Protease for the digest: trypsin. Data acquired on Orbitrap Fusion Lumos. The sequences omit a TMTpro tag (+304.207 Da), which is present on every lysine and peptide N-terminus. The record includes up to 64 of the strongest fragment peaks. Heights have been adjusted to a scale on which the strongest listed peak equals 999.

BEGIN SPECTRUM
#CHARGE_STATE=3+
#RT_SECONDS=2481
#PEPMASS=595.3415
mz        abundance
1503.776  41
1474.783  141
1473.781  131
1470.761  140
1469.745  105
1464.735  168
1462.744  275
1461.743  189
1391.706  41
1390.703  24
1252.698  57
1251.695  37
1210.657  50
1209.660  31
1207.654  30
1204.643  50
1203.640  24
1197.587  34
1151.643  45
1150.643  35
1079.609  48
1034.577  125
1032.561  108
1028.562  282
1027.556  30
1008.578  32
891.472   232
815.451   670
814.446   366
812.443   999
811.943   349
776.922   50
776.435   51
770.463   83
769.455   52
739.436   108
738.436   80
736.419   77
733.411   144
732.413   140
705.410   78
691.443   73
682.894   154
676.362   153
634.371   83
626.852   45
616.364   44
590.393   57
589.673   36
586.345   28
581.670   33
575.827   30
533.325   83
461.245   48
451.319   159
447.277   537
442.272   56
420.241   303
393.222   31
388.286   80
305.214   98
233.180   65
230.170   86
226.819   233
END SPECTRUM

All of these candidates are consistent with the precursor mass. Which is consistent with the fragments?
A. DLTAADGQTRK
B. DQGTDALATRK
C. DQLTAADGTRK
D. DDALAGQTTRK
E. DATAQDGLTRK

A, which is DLTAADGQTRK.

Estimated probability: 99%
Fragment matches:
305.214 → whole tag
420.241 → b1
447.277 → y5²⁺
451.319 → y1
533.325 → b2
575.827 → y8²⁺
589.673 → precursor-NH3³⁺
590.393 → y2-NH3
616.364 → b3-H2O
634.371 → b3
682.894 → y10²⁺
691.443 → y3-NH3
705.410 → b4
891.472 → b6
1008.578 → y6
1079.609 → y7
1150.643 → y8
1151.643 → y8 iso1
1251.695 → y9
1252.698 → y9 iso1